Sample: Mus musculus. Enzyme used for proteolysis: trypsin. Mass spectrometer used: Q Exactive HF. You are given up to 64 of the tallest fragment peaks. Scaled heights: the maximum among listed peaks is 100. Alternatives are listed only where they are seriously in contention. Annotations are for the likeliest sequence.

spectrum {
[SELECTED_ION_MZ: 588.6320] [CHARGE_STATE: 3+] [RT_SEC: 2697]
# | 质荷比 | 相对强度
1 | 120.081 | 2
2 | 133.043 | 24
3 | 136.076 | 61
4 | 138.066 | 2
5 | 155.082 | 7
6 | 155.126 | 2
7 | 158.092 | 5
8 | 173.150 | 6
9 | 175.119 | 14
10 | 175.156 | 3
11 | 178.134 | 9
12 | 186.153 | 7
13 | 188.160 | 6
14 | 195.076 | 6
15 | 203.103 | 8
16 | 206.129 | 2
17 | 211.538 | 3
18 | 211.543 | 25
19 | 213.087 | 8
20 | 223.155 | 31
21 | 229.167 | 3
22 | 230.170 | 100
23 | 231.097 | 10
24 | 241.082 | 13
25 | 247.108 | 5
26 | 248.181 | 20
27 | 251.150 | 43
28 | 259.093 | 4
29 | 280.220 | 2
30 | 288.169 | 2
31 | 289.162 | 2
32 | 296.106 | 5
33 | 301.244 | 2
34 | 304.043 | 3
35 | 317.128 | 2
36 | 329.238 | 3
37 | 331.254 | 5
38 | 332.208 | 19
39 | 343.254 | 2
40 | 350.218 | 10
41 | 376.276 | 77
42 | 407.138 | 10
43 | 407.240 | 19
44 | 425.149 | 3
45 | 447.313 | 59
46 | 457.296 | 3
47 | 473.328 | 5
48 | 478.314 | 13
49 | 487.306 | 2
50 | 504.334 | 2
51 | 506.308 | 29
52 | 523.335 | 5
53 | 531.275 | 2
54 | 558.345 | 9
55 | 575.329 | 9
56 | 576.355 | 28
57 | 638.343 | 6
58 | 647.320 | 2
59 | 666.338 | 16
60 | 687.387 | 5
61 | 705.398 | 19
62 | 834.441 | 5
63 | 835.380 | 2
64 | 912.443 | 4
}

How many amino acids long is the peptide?
Residue count: 13.

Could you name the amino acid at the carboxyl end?
K = lysine.

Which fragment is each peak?
376.276 [y1], 447.313 [y2], 576.355 [y3], 705.398 [y4], 834.441 [y5], 251.150 [b2], 350.218 [b3], 407.240 [b4], 506.308 [b5], 666.338 [b6], 558.345 [y3-H2O], 687.387 [y4-H2O], 332.208 [b3-H2O], 912.443 [b8-H2O], 223.155 [a2], 478.314 [a5], 638.343 [a6], 203.103 [int(TE-CO)], 213.087 [int(TE-H2O)], 231.097 [int(TE)], 241.082 [int(EE-H2O)], 259.093 [int(EE)], 317.128 [int(GVC[Carbamidomethyl])], 407.138 [int(C[Carbamidomethyl]YT-H2O)], 425.149 [int(C[Carbamidomethyl]YT)], 133.043 [C(cam) immonium], 136.076 [Y immonium], 230.170 [tag ion]

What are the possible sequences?
HLVGVC[Carbamidomethyl]YTEEEAK[TMT6plex]
Confidence in the match: 0.99

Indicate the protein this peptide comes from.
Cytochrome c1, heme protein, mitochondrial (Cyc1, Q9D0M3), residues 134 to 146.